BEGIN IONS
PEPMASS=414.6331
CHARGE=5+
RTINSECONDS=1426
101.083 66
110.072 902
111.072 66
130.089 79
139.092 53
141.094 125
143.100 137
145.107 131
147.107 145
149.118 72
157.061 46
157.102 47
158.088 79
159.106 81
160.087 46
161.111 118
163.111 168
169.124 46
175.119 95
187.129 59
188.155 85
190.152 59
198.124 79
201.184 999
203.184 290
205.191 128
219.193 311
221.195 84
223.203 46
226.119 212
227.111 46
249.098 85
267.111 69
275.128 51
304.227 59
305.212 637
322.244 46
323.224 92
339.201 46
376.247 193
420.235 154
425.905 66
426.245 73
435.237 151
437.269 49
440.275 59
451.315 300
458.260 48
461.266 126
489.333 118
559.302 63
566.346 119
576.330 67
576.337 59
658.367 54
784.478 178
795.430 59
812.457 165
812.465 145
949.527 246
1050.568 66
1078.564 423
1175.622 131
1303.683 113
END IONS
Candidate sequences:
1) (itraq8)-DRVHHEPQLSDK(itraq8), probability 0.99
Modifications: an iTRAQ 8-plex tag on the N-terminus and an iTRAQ 8-plex tag on K12; Calculated monoisotopic mass: 2068.1275 Da; Error: +0.8 ppm; Matched intensity: 39%; Protein: Calumenin (CALU, O43852); Protein positions: 26-37; Taxon: Homo sapiens; Observed mass: 2068.129 Da; Residues whose order the peaks leave open: V3-H4, L9-S10
Labelled peaks: y1 +K(itraq8) at 451.315 | y2 +D at 566.346 | b1 +(itraq8)-D at 420.235 | b2 +R at 576.337 | b4 +VH at 812.465 | b5 +H at 949.527 | b6 +E at 1078.564 | b7 +P at 1175.622 | b8 +Q at 1303.683 | b8+++ at 435.237 | b4-NH3 at 795.430 | a6 at 1050.568 | internal PQL at 339.201 | immonium H at 110.072 | tag ion at 305.212

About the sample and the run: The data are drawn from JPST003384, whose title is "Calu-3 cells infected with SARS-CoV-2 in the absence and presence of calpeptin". Taxonomy: Homo sapiens. The sample: strain: Calu-3; material: cells. Protease used: trypsin. Recorded on TripleTOF 5600.